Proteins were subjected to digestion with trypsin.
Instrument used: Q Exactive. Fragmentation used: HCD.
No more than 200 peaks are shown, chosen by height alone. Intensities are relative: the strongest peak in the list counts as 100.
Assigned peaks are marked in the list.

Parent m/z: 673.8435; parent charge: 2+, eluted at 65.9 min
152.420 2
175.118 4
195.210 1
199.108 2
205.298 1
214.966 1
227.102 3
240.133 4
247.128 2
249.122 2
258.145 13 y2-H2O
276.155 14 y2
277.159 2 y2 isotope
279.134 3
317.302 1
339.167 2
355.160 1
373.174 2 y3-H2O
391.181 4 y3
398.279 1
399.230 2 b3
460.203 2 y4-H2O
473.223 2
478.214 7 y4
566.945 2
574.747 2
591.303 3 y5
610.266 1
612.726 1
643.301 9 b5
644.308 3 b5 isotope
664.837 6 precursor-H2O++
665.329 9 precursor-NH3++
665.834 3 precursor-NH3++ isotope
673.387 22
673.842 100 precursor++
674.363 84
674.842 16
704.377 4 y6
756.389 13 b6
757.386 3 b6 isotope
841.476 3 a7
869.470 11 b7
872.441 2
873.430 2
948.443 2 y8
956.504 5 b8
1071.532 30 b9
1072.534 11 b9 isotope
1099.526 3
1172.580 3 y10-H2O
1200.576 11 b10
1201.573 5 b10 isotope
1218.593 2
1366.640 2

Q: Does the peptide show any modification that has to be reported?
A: None to report.

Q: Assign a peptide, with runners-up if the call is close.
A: RLEEDLLSDEK
How sure: almost certain

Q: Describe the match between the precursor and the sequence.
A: We calculate m/z 673.8435, so the error is -0.1 ppm.

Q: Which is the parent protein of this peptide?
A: Anthranilate synthase component 1 (trpE, O66849), residues 322 to 332.

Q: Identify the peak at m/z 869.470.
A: At m/z 869.470 the ion is b7, which denotes the first 7 residues (RLEEDLL), charge 1+.